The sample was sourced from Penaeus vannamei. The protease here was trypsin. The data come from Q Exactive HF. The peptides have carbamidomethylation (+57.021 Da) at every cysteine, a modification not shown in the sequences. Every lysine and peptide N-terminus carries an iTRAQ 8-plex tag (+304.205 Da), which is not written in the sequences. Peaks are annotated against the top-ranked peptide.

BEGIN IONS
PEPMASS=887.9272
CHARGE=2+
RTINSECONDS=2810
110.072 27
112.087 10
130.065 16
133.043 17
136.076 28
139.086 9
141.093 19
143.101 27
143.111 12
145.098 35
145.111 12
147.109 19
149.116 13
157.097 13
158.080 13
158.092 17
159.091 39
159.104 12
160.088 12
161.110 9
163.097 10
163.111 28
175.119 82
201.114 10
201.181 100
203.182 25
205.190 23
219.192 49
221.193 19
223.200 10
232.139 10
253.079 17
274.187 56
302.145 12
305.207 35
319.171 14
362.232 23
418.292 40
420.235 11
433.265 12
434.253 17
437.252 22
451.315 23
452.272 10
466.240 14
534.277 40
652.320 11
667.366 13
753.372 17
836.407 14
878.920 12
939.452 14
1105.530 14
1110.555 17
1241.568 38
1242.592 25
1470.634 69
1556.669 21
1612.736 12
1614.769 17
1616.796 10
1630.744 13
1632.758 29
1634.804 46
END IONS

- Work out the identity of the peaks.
  y1 at 175.12 | y2 at 232.14 | y3 at 319.17 | y4 at 466.24 | y5 at 652.32 | y6 at 753.37 | y7 at 939.45 | y10 at 1241.57 | b1 at 362.23 | b3 at 534.28 | b6 at 836.41 | y1-NH3 at 158.09 | y3-NH3 at 302.15 | b8-H2O at 1105.53 | p-H2O++ at 878.92 | imm. R-NH3 at 112.09 | imm. W at 159.09

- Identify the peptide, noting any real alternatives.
  GGDSSQWTWFSGR
ID confidence: 99%

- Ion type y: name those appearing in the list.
  y1, y2, y3, y4, y5, y6, y7 and y10.

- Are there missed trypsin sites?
  No missed cleavages.

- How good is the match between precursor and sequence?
  The calculated m/z is 887.9262, so the error is +1.2 ppm.